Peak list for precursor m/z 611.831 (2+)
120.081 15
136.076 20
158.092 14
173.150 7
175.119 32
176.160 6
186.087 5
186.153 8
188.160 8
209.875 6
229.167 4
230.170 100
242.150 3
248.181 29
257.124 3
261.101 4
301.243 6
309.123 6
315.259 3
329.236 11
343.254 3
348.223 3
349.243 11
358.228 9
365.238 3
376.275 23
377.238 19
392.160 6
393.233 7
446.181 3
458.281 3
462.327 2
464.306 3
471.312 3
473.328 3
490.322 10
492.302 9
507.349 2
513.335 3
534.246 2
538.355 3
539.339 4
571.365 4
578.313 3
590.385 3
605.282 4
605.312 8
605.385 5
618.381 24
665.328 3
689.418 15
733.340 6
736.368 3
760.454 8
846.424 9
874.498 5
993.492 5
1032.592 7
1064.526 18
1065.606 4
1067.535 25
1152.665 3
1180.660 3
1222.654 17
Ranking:
* (+229.16)-FLQAANACR - near certain
PTMs: a TMT 6/10/11-plex tag on the N-terminus; Calculated monoisotopic mass: 1221.6491 Da; Share of listed intensity explained: 50%; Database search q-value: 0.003; Precursor neutral mass: 1221.647 Da; Order not fixed by the main ion series: A7-C8
Explained peaks: 175.119: y1, 534.246: y5, 605.282: y6, 733.340: y7, 846.424: y8, 377.238: b1, 490.322: b2, 618.381: b3, 689.418: b4, 760.454: b5, 874.498: b6, 158.092: y1-NH3, 261.101: y2-NH3, 446.181: y4-NH3, 349.243: a1, 462.327: a2, 590.385: a3, 1222.654: precursor, 257.124: int(AAN), 120.081: imm. F, 230.170: cleaved tag

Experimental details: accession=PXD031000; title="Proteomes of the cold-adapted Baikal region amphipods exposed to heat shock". Experimental condition: organism: Eulimnogammarus cyaneus; material: whole body; mixed conditions: heat shock (24.6 °C, 24 h), control 6 °C before and after exposition, pooled reference. The protease used was trypsin. Instrument of acquisition: Q Exactive. Peaks come from MaxQuant's processed lists, in which most multiply charged fragments are given as 1+.